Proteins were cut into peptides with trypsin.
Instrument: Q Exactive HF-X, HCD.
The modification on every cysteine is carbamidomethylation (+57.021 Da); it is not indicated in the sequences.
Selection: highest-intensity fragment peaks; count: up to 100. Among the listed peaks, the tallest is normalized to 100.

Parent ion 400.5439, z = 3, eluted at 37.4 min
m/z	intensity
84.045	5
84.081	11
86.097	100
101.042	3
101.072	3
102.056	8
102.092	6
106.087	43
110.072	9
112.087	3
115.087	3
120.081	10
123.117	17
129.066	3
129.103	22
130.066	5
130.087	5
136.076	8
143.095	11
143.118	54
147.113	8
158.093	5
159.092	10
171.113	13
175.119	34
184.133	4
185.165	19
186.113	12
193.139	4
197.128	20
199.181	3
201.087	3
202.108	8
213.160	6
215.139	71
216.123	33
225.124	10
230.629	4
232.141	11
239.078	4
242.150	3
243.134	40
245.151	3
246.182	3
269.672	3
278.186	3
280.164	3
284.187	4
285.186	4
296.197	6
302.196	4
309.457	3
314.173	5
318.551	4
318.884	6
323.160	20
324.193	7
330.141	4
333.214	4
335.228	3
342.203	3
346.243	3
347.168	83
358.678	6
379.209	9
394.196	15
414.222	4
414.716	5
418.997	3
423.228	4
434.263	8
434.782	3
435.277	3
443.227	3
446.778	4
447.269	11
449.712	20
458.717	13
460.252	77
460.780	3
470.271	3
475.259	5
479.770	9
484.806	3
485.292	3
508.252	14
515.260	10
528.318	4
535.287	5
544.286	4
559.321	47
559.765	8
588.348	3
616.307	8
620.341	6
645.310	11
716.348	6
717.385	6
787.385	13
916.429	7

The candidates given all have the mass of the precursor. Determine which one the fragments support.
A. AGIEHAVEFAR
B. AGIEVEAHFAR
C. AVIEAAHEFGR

Chosen: C (AVIEAAHEFGR).

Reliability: 99%
Identified fragments:
y1: 175.12
y2: 232.14
y3: 379.21
y4: 508.25
y5: 645.31
y5 2+: 323.16
y6: 716.35
y6 2+: 358.68
y7: 787.39
y7 2+: 394.20
y8: 916.43
y8 2+: 458.72
y9 2+: 515.26
b2: 171.11
y1-NH3: 158.09
y8-H2O 2+: 449.71
a2: 143.12
internal IEA: 314.17
internal VIE-H2O: 324.19
internal VIE: 342.20
imm. E-H2O: 84.05
imm. L/I: 86.10
imm. E: 102.06
imm. H: 110.07
imm. R-NH3: 112.09
imm. F: 120.08